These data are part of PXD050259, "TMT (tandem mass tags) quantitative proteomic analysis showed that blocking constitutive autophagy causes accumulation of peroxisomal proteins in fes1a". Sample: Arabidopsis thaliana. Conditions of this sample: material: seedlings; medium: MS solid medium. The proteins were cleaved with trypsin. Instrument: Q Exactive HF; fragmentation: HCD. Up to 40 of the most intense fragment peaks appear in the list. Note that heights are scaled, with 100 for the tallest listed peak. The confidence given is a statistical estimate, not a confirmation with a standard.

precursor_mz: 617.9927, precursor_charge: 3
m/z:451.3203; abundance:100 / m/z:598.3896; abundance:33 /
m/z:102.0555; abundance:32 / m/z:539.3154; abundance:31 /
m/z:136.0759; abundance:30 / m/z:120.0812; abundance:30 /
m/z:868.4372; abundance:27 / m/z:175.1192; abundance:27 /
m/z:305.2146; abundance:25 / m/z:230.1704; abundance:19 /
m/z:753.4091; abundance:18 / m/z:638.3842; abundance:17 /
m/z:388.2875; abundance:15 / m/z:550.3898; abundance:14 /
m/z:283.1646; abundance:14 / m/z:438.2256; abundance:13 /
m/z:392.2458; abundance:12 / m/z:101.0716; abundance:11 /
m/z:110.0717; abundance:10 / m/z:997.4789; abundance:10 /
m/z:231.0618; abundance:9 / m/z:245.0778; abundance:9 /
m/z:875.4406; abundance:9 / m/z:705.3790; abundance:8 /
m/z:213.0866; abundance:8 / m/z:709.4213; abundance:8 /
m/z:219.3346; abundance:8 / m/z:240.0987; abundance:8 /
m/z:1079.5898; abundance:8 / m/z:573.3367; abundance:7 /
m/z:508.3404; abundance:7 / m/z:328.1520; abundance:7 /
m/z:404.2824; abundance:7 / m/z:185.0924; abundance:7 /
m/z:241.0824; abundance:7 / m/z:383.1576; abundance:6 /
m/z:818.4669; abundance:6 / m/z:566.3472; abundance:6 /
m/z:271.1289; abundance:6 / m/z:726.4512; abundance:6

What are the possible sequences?
(+304.21)-SFVDDEEQFK(+304.21) (prob. 99%)

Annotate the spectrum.
101.0716 is Q immonium; 102.0555 is E immonium; 120.0812 is F immonium; 231.0618 is int. DD; 245.0778 is int. DE; 305.2146 is tag ion; 392.2458 is b(1); 451.3203 is y(1); 539.3154 is b(2); 598.3896 is y(2); 638.3842 is b(3); 709.4213 is y(3)-NH3; 726.4512 is y(3); 753.4091 is b(4); 868.4372 is b(5); 997.4789 is b(6)